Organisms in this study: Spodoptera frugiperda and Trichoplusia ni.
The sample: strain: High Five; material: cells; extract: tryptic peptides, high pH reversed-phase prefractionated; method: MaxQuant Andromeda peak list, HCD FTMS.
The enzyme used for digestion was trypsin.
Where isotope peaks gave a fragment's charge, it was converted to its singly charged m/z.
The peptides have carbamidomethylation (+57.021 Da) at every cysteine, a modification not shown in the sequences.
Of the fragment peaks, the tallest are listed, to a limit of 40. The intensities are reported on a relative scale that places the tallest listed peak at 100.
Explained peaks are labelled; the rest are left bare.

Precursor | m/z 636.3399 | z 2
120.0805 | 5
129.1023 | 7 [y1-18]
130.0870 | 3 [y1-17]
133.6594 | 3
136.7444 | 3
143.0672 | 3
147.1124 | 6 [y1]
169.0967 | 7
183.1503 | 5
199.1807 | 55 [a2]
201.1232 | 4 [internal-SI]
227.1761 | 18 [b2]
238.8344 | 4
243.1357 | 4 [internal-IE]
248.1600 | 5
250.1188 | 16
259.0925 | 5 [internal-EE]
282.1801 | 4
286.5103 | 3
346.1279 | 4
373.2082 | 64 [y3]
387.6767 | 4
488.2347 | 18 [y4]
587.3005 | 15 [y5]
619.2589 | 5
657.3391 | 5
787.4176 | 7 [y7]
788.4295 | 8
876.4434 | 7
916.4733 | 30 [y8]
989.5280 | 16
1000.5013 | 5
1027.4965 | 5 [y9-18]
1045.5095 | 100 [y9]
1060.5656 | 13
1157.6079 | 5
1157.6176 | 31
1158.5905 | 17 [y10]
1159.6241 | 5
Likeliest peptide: IIEESIVDPEK
Probability: 99%
Share of listed intensity explained: 68% | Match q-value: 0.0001 | Protein match: Protein preli-like (LOC113492470, A0A7E5VBR3) | Species: Trichoplusia ni | Measured neutral mass: 1270.665 Da